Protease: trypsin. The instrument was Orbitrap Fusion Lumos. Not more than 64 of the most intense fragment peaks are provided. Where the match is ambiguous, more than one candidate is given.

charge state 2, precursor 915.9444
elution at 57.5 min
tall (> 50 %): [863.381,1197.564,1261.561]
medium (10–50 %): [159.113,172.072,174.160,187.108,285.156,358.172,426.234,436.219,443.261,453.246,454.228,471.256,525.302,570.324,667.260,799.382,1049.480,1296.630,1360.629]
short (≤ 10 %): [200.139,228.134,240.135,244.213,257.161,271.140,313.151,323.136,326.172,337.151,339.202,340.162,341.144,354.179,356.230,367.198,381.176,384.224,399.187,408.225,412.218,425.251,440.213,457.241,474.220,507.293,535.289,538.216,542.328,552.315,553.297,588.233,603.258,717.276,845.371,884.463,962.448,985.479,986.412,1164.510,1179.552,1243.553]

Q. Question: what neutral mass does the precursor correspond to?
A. That works out to 1829.874 Da: (m/z − 1.00728) × 2.

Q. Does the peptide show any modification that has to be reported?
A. Yes, modified as follows: oxidation on M14.

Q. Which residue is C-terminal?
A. Lysine [K].

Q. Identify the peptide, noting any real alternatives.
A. SVGNIVPDSVPVEM[Oxidation]DEK
Certainty: near certain, 99%

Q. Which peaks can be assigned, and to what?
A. y4 at 538.216, y5 at 667.260, y7 at 863.381, y8 at 962.448, y9 at 1049.480, y10 at 1164.510, y11 at 1261.561, y12 at 1360.629, b2 at 187.108, b4 at 358.172, b5 at 471.256, b6 at 570.324, y4-64 at 474.220, y5-64 at 603.258, y7-64 at 799.382, y7-18 at 845.371, y9-64 at 985.479, y11-64 at 1197.564, y11-18 at 1243.553, y12-64 at 1296.630, b4-18 at 340.162, b4-17 at 341.144, b5-18 at 453.246, b5-17 at 454.228, b6-18 at 552.315, b6-17 at 553.297, a2 at 159.113, a5 at 443.261, a6 at 542.328, int(GN) at 172.072, int(NI-28) at 200.139, int(NI) at 228.134, int(VGN) at 271.140, int(GNI) at 285.156, int(PVE) at 326.172, int(VGNI) at 384.224, int(VPDS) at 399.187, int(PVEM[Oxidation]D) at 588.233, int(PVEM[Oxidation]DE) at 717.276